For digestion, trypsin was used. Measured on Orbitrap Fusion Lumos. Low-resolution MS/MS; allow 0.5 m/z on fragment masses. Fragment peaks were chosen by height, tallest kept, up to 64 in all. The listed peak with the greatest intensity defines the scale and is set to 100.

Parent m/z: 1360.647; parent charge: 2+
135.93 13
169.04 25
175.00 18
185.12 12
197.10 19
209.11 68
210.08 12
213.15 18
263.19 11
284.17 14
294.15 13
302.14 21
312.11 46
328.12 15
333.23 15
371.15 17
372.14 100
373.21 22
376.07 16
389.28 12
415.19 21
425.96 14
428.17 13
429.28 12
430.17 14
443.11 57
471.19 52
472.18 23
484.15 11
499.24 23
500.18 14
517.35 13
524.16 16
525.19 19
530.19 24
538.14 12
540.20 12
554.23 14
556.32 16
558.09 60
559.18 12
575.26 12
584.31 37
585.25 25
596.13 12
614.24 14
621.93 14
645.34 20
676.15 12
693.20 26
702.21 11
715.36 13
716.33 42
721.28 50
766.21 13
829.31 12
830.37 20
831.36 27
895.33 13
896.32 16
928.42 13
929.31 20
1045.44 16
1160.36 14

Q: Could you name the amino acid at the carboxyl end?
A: Residue: lysine (K).

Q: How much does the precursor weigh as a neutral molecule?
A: 2719.279 Da [(m/z − 1.00728) × 2].

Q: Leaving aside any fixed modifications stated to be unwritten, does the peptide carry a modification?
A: No modifications to list.

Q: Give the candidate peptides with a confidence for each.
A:
* DPVMDYPAMAQDLLDTLDAQQIEK	99%

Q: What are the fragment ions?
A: y3 +IEK (389.28); y4 +Q (517.35); y5 +Q (645.34); y6 +A (716.33); y7 +D (831.36); y9 +TL (1045.44); b2 +DP (213.15); b3 +V (312.11); b4 +M (443.11); b5 +D (558.09); b6 +Y (721.28); y3-18 (371.15); y3-17 (372.14); y4-18 (499.24); b3-18 (294.15); b5-18 (540.20); a2 (185.12); a3 (284.17); a4 (415.19); a5 (530.19); a6 (693.20); immonium Y (135.93); y3-17 iso1 (373.21); b5 iso1 (559.18)